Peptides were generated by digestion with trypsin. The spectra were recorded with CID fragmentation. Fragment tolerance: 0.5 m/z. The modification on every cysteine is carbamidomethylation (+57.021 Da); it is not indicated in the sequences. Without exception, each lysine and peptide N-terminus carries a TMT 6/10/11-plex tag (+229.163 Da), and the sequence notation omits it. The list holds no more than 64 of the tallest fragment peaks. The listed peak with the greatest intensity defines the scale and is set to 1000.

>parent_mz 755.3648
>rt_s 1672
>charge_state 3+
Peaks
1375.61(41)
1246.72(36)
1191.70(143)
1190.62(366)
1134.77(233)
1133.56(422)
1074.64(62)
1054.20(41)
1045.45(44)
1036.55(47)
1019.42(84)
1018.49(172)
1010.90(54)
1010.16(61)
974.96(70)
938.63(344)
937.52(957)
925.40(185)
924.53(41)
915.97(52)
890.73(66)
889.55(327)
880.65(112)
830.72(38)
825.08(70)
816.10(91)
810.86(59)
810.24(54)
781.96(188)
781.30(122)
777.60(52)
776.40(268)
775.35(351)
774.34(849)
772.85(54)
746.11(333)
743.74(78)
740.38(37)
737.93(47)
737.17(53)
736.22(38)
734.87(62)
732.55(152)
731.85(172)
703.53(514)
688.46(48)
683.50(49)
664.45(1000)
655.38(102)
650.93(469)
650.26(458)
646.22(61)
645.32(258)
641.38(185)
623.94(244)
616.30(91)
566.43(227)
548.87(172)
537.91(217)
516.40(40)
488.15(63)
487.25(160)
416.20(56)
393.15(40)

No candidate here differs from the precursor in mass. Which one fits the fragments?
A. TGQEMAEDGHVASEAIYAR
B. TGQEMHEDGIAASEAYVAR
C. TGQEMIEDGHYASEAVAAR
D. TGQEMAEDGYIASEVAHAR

Answer C: TGQEMIEDGHYASEAVAAR. Matched ions (b and y): 8 for A, 10 for B, 28 for C and 7 for D.

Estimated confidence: 99%
Fragment ions: {"416.20": "y4", "487.25": "y5 +A", "616.30": "y6 +E", "703.53": "y7 +S", "774.34": "y8 +A", "937.52": "y9 +Y", "1074.64": "y10 +H", "537.91": "y10 2+", "566.43": "y11 2+ +G", "1246.72": "y12 +D", "623.94": "y12 2+", "1375.61": "y13 +E", "688.46": "y13 2+", "810.86": "y15 2+ +MI", "516.40": "b3 +TGQ", "645.32": "b4 +E", "1018.49": "b7 +MIE", "1133.56": "b8 +D", "1190.62": "b9 +G", "664.45": "b10 2+ +H", "746.11": "b11 2+ +Y", "781.30": "b12 2+ +A", "825.08": "b13 2+ +S", "925.40": "b15 2+ +EA", "1010.16": "b17 2+ +VA", "1045.45": "b18 2+ +A", "655.38": "b10-H2O 2+", "816.10": "b13-H2O 2+", "880.65": "b14-H2O 2+", "915.97": "b15-H2O 2+", "1036.55": "b18-H2O 2+", "889.55": "b14 2+ or b6", "488.15": "y5 M+1", "646.22": "b4 M+1", "775.35": "y8 M+1", "938.63": "y9 M+1", "1019.42": "b7 M+1", "1191.70": "b9 M+1"}